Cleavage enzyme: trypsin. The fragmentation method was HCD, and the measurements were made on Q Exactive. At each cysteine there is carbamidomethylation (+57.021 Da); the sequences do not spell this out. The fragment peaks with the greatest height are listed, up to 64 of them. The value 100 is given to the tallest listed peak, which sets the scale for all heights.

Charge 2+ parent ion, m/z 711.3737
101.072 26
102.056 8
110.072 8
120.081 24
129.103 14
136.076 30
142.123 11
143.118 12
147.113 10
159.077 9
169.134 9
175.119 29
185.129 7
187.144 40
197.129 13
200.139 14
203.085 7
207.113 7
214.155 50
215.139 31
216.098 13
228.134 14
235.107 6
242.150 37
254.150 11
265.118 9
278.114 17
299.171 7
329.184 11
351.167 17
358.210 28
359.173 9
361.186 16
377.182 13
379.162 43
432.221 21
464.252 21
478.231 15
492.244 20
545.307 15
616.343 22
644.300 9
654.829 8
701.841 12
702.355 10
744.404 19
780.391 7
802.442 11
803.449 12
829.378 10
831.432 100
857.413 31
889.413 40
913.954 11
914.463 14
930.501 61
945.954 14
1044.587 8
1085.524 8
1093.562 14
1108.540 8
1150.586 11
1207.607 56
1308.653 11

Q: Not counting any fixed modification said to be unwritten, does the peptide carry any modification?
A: No.

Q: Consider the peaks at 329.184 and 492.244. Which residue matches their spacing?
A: Gap: 163.060 | Match: tyrosine (Y) | Residue mass: 163.063

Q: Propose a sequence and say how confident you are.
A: ITGGYVSQALAGER - almost certain, 99%

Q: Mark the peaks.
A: y1 175.119 | y3 361.186 | y4 432.221 | y5 545.307 | y6 616.343 | y7 744.404 | y8 831.432 | y9 930.501 | y10 1093.562 | y11 1150.586 | y12 1207.607 | y13 1308.653 | y13^2 654.829 | b2 215.139 | b4 329.184 | b5 492.244 | b2-H2O 197.129 | b3-H2O 254.150 | a2 187.144 | a5 464.252 | int TG 159.077 | int AL 185.129 | int SQ 216.098 | int LAG 242.150 | int GGY 278.114 | int GGYV 377.182 | int TGGY 379.162 | int YVSQ 478.231 | Q immonium 101.072 | E immonium 102.056 | Y immonium 136.076

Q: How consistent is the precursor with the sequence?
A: Computed m/z 711.3728, giving +1.3 ppm error.

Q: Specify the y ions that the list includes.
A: y1, y3, y4, y5, y6, y7, y8, y9, y10, y11, y12 and y13.

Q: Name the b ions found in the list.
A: b2, b4 and b5.

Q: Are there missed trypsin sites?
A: None present.